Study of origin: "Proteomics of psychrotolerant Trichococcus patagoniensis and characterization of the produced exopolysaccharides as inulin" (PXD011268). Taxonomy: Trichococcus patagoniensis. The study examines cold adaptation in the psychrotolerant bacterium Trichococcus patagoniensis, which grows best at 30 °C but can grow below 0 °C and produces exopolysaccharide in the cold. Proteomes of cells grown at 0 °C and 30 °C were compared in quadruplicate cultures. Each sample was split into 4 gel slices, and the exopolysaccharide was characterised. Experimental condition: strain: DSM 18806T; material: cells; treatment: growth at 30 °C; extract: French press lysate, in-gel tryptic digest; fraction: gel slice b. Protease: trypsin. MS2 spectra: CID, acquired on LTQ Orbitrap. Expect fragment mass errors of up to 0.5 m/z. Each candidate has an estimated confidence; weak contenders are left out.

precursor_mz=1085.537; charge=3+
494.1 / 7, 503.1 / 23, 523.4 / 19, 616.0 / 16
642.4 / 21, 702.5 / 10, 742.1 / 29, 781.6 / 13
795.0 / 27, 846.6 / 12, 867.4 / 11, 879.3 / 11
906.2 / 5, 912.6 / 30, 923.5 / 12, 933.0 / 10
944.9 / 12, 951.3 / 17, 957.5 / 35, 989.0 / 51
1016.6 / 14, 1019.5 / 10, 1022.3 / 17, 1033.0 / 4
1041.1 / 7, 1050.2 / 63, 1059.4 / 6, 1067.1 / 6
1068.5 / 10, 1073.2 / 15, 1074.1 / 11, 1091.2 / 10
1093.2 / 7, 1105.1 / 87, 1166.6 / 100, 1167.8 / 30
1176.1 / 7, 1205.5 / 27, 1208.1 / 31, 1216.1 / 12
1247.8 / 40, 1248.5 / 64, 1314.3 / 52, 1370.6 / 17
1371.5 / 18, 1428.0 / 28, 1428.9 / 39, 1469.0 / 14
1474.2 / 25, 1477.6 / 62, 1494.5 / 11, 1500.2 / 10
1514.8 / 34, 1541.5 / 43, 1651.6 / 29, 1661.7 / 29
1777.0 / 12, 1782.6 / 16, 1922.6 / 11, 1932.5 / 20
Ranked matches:
#1 TAEVDIMYGEGISQVGEIIDMASEKDIVNK - strong
Modified residues: none
Calculated monoisotopic mass: 3253.5734 Da
Matched intensity: 29%
Backbone bonds with an ion: 9 of 29
Measured neutral mass: 3253.589 Da
Stretches of unproven order: T1-A2, E3-V4, I6-M7, G9-S13, G16-S23, E24-K30
Interpreted peaks:
* 1661.7 = y15+
* 944.9 = y17++
* 1248.5 = y23++
* 1370.6 = y25++
* 1428.0 = y26++
* 1541.5 = y28++
* 923.5 = b8+
* 1494.5 = b14+
* 1205.5 = b23++
* 1166.6 = b11+ or y22++
* 1477.6 = y27++ or b14-NH3+